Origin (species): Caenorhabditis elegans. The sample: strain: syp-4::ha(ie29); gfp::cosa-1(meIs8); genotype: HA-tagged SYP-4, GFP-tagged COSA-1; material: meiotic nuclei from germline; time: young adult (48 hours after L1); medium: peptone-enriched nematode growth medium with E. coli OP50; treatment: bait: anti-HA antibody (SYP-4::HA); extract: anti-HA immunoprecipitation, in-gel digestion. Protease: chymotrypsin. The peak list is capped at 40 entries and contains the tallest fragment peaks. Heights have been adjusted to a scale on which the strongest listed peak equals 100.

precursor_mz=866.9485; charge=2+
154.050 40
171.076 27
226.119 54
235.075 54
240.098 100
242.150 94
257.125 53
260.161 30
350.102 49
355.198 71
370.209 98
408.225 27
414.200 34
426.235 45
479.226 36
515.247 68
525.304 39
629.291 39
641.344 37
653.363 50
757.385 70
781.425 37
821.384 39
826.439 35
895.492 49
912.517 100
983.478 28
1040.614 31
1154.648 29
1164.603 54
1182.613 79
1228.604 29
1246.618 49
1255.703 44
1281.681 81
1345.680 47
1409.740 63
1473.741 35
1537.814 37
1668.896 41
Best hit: SM[+15.9949]DKTNKPEKAVQQL, probability 0.99
Modifications: oxidation on M2
Formula: C72H125N21O26S
Calculated monoisotopic mass: 1731.8825 Da
Error: -0.1 ppm
Protein: Synaptonemal complex protein 4 (syp-4, Q9N5K3)
Precursor neutral mass: 1731.882 Da
Order taken from the database: S1-M2, P8-A11, Q14-L15
What each peak is: 260.161 (y2) | 912.517 (y8) | 1040.614 (y9) | 1154.648 (y10) | 1255.703 (y11) | 235.075 (b2) | 350.102 (b3) | 821.384 (b7) | 1246.618 (b11) | 1345.680 (b12) | 1473.741 (b13) | 242.150 (y2-H2O) | 370.209 (y3-H2O) | 895.492 (y8-NH3) | 171.076 (b2-CH4SO) | 414.200 (b4-CH4SO) | 515.247 (b5-CH4SO) | 629.291 (b6-CH4SO) | 757.385 (b7-CH4SO) | 983.478 (b9-CH4SO) | 1182.613 (b11-CH4SO) | 1228.604 (b11-H2O) | 1281.681 (b12-CH4SO) | 1409.740 (b13-CH4SO) | 355.198 (int(KPE)) | 426.235 (int(PEKA)) | 525.304 (int(PEKAV)) | 653.363 (int(PEKAVQ))